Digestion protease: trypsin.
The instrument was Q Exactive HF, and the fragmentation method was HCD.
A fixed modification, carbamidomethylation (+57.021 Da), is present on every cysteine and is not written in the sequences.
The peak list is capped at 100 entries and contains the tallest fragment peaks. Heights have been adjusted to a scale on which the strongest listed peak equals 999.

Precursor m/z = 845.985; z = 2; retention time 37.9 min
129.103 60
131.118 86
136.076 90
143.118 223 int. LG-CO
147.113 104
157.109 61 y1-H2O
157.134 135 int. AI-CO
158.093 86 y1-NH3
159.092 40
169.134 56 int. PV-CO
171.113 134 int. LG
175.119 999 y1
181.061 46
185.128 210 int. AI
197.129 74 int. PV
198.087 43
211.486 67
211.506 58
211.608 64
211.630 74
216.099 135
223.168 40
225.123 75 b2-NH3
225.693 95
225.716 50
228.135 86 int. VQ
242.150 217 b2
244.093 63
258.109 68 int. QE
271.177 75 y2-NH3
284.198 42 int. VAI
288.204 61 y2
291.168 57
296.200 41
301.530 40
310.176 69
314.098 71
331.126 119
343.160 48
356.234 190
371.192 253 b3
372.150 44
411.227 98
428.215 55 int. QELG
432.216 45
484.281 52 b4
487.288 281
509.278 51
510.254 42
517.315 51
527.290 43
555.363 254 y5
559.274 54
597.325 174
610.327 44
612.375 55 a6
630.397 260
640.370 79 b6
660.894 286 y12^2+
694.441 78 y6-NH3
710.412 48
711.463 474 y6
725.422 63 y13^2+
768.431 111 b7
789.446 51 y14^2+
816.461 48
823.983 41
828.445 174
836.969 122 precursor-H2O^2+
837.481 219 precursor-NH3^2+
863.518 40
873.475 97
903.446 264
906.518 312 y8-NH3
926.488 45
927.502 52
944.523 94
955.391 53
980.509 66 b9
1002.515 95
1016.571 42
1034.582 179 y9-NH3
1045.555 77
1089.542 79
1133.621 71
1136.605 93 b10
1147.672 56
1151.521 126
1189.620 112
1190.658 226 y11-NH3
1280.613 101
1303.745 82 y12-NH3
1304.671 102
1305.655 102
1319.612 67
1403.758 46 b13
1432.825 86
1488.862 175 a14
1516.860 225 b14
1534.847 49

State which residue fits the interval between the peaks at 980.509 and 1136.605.
The spacing of 156.096 matches arginine (R), whose residue mass is 156.101.

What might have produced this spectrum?
LQELGVQPDRPVAIR
Est. probability: 99%

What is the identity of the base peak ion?
m/z 175.119: y1, the last residue (R), charge 1+.

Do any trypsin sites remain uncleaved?
There are none.

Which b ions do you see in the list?
b2, b3, b4, b6, b7, b9, b10, b13 and b14.

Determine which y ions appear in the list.
y1, y2, y5, y6, y12, y13 and y14.